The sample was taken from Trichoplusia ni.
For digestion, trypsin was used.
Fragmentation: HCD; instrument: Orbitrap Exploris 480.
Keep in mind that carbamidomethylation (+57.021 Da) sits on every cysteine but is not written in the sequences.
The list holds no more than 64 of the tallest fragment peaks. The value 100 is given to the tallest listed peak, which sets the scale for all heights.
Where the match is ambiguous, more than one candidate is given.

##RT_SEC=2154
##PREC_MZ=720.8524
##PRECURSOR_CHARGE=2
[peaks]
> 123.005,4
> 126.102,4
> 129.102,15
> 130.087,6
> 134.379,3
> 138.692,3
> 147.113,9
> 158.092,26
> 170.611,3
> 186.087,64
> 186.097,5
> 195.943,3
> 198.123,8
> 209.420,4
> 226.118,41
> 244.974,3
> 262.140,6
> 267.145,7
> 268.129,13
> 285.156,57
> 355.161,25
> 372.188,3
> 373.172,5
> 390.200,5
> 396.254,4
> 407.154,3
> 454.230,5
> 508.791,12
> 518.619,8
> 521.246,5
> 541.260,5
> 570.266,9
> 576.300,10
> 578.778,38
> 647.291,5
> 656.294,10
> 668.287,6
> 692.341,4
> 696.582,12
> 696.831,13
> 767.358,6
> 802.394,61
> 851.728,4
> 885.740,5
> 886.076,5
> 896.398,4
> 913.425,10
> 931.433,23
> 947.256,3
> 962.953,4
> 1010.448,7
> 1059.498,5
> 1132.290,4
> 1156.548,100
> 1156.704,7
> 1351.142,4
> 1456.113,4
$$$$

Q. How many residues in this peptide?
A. 13 residues.

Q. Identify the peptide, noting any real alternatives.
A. NAVPQEPESVQDK - 99%

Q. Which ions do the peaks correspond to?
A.
mz,ion
129.102,y(1)-H2O
130.087,y(1)-NH3
147.113,y(1)
158.092,a(2)
186.087,b(2)
198.123,int PQ-CO
226.118,int PQ
262.140,y(2)
267.145,b(3)-H2O
268.129,b(3)-NH3
285.156,b(3)
355.161,int PQE
372.188,y(3)-H2O
373.172,y(3)-NH3
390.200,y(3)
454.230,int VPQE
521.246,y(9)-H2O++
541.260,int PESVQ
570.266,y(10)-NH3++
576.300,y(5)
578.778,y(10)++
668.287,int PQEPES
802.394,y(7)
913.425,y(8)-H2O
931.433,y(8)
1059.498,y(9)
1156.548,y(10)

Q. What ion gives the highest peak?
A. The ion y(10) accounts for m/z 1156.548: the last 10 residues (PQEPESVQDK), charge 1+.

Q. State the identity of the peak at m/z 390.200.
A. The peak at m/z 390.200 comes from y(3), that is, the last 3 residues (QDK), charge 1+.

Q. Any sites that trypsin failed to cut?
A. Zero missed sites.